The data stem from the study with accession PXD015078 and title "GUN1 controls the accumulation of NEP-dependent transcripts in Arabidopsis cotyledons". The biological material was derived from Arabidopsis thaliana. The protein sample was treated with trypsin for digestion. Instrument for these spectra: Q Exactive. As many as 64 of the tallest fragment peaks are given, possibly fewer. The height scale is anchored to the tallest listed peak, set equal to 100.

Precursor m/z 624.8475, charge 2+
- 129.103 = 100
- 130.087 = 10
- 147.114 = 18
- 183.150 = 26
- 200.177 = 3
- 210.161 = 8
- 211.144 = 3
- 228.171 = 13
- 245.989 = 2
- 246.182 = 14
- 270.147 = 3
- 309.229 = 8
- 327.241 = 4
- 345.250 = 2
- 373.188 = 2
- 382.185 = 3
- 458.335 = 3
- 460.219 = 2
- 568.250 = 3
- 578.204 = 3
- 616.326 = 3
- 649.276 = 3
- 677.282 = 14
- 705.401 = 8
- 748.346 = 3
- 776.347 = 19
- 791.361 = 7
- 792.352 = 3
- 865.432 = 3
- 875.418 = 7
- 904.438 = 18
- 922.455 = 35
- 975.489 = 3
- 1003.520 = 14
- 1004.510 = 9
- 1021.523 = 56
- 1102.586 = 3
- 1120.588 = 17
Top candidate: KVVGC[+57.0215]SC[+57.0215]LVVK
Probability correct: 0.99
Error: +6.0 ppm
Share of listed intensity explained: 79%
Cleavages seen: 9 of 10
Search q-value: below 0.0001
Neutral mass: 1247.680 Da
Stretches of unproven order: S6-C7
What each peak is: 129.103 y1-H2O | 1021.523 y9 | 922.455 y8 | 147.114 y1 | 904.438 b8 | 1120.588 y10 | 1003.520 b9 | 246.182 y2 | 228.171 b2 | 130.087 y1-NH3 | 1004.510 y9-NH3 | 705.401 y6 | 210.161 b2-H2O | 309.229 b3-H2O | 791.361 b7 | 327.241 b3 | 1102.586 b10 | 211.144 b2-NH3 | 458.335 y4 | 865.432 y7 | 200.177 a2 | 616.326 parent-NH3^2 | 345.250 y3